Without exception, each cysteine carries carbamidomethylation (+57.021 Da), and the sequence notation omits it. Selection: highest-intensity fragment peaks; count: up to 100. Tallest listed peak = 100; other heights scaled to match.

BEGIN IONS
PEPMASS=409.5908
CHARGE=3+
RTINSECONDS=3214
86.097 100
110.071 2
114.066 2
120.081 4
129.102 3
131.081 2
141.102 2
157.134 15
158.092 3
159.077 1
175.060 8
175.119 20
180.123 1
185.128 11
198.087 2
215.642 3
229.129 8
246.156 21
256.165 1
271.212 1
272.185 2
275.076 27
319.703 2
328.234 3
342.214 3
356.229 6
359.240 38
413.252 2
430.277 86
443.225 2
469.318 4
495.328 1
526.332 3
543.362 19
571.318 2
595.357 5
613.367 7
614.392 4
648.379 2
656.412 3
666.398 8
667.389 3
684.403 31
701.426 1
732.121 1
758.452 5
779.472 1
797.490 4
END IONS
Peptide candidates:
  K(gg)LLGSALALAR - 99%
PTMs: a diglycine remnant of ubiquitin on K1 | Chemical formula: C54H99N17O15 | Monoisotopic mass: 1225.7507 Da | Precursor mass error: -0.1 ppm | Intensity explained: 87% | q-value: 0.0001 | Source protein: NADPH oxidase 2 (Cybb, Q61093) | Precursor neutral mass: 1225.751 Da | Order not shown by the fragments: K1-L2
Fragment assignments:
- Imm-L/I, 86.097
- y4, 430.277
- y3, 359.240
- b6, 684.403
- y2, 246.156
- y1, 175.119
- y5, 543.362
- int AL-CO, 157.134
- int AL, 185.128
- b6-H2O, 666.398
- y2-NH3, 229.129
- b5, 613.367
- b2, 356.229
- y8, 758.452
- b5-H2O, 595.357
- y6, 614.392
- b7, 797.490
- b3, 469.318
- a2, 328.234
- a6, 656.412
- y3-NH3, 342.214
- y4^2+, 215.642
- b4, 526.332
- y1-NH3, 158.092
- y4-NH3, 413.252
- y5^2+, 272.185
- int SA-CO, 131.081
- y3^2+, 180.123
- y7, 701.426
- int ALA, 256.165
- b7-H2O, 779.472
- int SA, 159.077

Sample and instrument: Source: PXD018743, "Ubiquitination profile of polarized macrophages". Organism(s): Mus musculus. Protein digestion was performed with trypsin. Acquisition details: instrument Q Exactive, fragmentation HCD.